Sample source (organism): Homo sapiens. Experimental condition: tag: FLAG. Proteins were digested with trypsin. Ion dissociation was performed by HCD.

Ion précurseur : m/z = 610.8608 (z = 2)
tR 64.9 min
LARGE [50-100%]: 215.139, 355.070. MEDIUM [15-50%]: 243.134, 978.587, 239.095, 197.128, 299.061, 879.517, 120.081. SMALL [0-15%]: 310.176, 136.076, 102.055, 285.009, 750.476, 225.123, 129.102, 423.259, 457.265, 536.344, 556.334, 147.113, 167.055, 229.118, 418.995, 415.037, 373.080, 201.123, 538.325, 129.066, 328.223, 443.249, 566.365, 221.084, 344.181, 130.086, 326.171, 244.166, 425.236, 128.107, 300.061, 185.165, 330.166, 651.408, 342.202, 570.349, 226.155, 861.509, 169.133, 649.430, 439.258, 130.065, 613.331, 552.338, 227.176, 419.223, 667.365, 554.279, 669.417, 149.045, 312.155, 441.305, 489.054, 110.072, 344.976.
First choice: [+42.0106]-SIVETILIYK (99%)
PTMs: acetylation on the N-terminus | Chemical formula: C58H97N11O17 | Precursor error: +0.5 ppm | Protein: Mitogen-activated protein kinase kinase kinase 5 (MAP3K5, Q99683) | Location: 513-522 | Taxon: Homo sapiens | Observed mass: 1219.707 Da
Peak annotations: y1 at 147.113 | y2 at 310.176 | y3 at 423.259 | y4 at 536.344 | y5 at 649.430 | y6 at 750.476 | y7 at 879.517 | y8 at 978.587 | b2 at 243.134 | b3 at 342.202 | y1-H2O at 129.102 | y1-NH3 at 130.086 | y7-H2O at 861.509 | b2-H2O at 225.123 | b5-H2O at 554.279 | b6-H2O at 667.365 | a1 at 102.055 | a2 at 215.139 | int. VE-CO at 201.123 | int. IL at 227.176 | int. VE at 229.118 | int. VET-H2O at 312.155 | int. ETI-H2O at 326.171 | int. TIL at 328.223 | int. VET at 330.166 | int. ETI at 344.181 | int. TILI at 441.305 | int. IVET at 443.249 | int. ETIL at 457.265 | immonium Y at 136.076